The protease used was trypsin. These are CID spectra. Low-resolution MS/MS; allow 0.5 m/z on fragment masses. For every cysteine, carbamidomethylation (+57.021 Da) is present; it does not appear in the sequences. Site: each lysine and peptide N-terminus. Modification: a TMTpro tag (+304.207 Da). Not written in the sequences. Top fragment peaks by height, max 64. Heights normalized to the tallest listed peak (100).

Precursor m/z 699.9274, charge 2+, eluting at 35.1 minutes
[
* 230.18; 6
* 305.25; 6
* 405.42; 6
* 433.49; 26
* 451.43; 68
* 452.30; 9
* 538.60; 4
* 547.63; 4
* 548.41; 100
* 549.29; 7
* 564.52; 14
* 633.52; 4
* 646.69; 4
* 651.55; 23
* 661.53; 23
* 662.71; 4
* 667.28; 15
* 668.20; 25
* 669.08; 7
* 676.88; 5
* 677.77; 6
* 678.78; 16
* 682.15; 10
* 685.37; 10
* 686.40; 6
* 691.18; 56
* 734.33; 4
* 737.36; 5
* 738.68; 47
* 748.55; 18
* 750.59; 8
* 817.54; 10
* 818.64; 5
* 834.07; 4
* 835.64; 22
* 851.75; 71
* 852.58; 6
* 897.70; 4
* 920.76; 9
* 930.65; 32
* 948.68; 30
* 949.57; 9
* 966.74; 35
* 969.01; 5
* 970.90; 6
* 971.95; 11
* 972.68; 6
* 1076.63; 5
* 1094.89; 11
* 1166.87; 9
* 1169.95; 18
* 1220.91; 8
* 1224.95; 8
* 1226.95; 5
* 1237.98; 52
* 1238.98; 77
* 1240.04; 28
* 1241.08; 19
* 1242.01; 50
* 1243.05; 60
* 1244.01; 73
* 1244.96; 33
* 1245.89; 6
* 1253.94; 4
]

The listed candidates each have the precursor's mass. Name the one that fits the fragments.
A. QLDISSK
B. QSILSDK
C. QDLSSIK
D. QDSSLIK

Choose C, QDLSSIK. Matched b and y ions: 7 for A, 5 for B, 12 for C and 9 for D.

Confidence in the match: 0.99
What each peak is: a1 405.42, b1 or y1-H2O 433.49, y1 451.43, y1 13C 452.30, y2-NH3 547.63, b2 548.41, b2 13C 549.29, y2 564.52, y3 651.55, b3 661.53, b3 13C 662.71, p-H2O++ 691.18, y4 738.68, b4 748.55, b5-H2O 817.54, b5 835.64, y5 851.75, y5 13C 852.58, b6-H2O 930.65, b6 948.68, b6 13C 949.57, y6 966.74